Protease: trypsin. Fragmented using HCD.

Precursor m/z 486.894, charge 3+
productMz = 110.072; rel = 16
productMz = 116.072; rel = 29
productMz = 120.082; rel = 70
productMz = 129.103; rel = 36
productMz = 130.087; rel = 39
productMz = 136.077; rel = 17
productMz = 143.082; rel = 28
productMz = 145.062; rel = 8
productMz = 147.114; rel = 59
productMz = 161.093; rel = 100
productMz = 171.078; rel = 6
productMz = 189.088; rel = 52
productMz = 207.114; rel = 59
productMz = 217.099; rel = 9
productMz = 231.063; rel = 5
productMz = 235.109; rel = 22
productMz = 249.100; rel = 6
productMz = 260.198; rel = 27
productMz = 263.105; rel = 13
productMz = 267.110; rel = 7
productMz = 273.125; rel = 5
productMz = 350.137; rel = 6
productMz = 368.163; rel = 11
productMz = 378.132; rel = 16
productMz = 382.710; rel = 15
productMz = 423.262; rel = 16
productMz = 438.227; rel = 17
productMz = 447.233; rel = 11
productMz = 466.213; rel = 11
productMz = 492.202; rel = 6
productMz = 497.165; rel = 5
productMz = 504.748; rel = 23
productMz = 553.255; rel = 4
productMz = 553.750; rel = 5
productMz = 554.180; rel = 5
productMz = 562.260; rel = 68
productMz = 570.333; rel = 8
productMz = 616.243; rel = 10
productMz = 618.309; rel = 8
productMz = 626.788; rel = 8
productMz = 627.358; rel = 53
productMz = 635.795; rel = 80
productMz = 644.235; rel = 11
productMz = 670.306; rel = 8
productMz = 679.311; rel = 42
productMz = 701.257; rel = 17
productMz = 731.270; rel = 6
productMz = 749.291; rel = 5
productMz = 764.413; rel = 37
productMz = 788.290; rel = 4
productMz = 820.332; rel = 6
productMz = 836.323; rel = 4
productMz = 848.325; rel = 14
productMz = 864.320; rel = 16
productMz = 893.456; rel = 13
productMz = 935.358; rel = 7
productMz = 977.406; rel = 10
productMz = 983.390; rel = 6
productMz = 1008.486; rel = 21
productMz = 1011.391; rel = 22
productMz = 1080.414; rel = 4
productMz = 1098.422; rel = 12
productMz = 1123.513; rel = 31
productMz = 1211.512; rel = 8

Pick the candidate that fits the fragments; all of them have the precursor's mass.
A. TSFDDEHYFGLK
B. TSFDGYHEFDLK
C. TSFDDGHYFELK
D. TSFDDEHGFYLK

It's D: TSFDDEHGFYLK. b and y ion matches: 14 for A, 9 for B, 11 for C and 16 for D.

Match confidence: confident
Peaks accounted for: 147.114 = y1, 260.198 = y2, 423.262 = y3, 570.333 = y4, 627.358 = y5, 764.413 = y6, 382.710 = y6++, 893.456 = y7, 447.233 = y7++, 1008.486 = y8, 504.748 = y8++, 1123.513 = y9, 562.260 = y9++, 635.795 = y10++, 679.311 = y11++, 189.088 = b2, 129.103 = y1-H2O, 130.087 = y1-NH3, 438.227 = y7-H2O++, 553.255 = y9-H2O++, 553.750 = y9-NH3++, 626.788 = y10-H2O++, 670.306 = y11-H2O++, 171.078 = b2-H2O, 161.093 = a2, 207.114 = SF-CO internal, 217.099 = SF-H2O internal, 231.063 = DD internal, 235.109 = SF internal, 249.100 = EH-H2O internal, 263.105 = FD internal, 267.110 = EH internal, 350.137 = SFD internal, 368.163 = GFY internal, 378.132 = FDD internal, 497.165 = DDEH internal, 110.072 = imm(H), 120.082 = imm(F), 136.077 = imm(Y)